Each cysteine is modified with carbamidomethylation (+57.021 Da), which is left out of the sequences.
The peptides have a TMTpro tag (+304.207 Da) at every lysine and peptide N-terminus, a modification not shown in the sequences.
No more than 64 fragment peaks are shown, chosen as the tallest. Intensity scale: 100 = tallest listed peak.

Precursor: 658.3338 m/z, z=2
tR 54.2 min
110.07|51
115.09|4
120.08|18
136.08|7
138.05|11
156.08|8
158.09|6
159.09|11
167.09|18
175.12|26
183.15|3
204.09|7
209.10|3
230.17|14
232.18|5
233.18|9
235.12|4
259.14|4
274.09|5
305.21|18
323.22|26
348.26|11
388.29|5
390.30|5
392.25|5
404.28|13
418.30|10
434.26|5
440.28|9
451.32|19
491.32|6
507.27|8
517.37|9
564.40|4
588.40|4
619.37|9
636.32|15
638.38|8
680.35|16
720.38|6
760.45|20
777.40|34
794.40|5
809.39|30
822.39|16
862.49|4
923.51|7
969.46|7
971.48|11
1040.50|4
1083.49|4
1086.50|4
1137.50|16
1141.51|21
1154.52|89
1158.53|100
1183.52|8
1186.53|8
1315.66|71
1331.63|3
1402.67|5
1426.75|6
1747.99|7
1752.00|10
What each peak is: 175.12 is y1, 680.35 is y5, 809.39 is y6, 392.25 is b1, 507.27 is b2, 636.32 is b3, 822.39 is b4, 969.46 is b5, 1040.50 is b6, 158.09 is y1-NH3, 259.14 is y2-NH3, 794.40 is a4, 1315.66 is precursor, 120.08 is immonium F, 159.09 is immonium W, 305.21 is whole tag
Hits: {"SDEWFATR": 0.99}
Modifications: only the fixed ones; Calculated mass: 1314.6529 Da; Intensity explained: 28%

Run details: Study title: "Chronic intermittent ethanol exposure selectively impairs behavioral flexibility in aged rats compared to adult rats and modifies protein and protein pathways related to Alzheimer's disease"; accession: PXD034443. Sample from Rattus norvegicus. Sample details: material: hippocampus; time: aged (70 weeks old at start); tmt mix: ethanol gavage and water gavage rats; fraction: 22. Cleaved with trypsin. The experiment used Q Exactive HF as its mass spectrometer.